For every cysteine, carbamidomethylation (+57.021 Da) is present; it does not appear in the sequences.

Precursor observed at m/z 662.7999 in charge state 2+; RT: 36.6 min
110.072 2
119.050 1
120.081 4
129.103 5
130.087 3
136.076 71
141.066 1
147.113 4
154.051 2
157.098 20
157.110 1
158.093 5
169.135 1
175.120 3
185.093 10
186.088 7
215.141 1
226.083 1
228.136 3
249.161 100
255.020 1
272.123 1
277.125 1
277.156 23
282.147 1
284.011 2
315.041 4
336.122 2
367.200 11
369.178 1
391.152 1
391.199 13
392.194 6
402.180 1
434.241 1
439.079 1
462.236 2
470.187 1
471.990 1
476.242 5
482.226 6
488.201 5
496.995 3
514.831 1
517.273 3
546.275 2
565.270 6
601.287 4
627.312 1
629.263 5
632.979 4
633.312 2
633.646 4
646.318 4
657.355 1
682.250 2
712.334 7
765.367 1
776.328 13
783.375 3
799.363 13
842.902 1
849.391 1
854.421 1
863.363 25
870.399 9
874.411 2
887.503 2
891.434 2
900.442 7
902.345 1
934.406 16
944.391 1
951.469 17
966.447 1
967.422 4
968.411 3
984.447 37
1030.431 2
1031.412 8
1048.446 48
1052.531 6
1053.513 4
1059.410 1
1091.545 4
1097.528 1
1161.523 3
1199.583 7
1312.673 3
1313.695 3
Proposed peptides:
  YINASFM(+15.99)DGYK - 0.99
Elemental formula: C60H85N13O19S | Monoisotopic mass: 1323.5805 Da | Mass error: +3.6 ppm | Observed mass: 1323.585 Da | Residues whose order the peaks leave open: G9-Y10
Ion assignments:
mz,ion
120.081,imm(F)
129.103,y1-H2O
130.087,y1-NH3
136.076,imm(Y)
147.113,y1
158.093,int NA-CO
186.088,int NA
228.136,int IN
249.161,a2
277.156,b2
336.122,int DGY
367.200,y3
391.199,b3
434.241,a4
462.236,b4
482.226,y4
629.263,y5
712.334,y6-CH4SO
776.328,y6
799.363,y7-CH4SO
863.363,y7
870.399,y8-CH4SO
934.406,y8
984.447,y9-CH4SO
1030.431,y9-H2O
1031.412,y9-NH3
1048.446,y9
1097.528,y10-CH4SO
1161.523,y10

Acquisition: The sample was taken from Homo sapiens. Ions fragmented via HCD.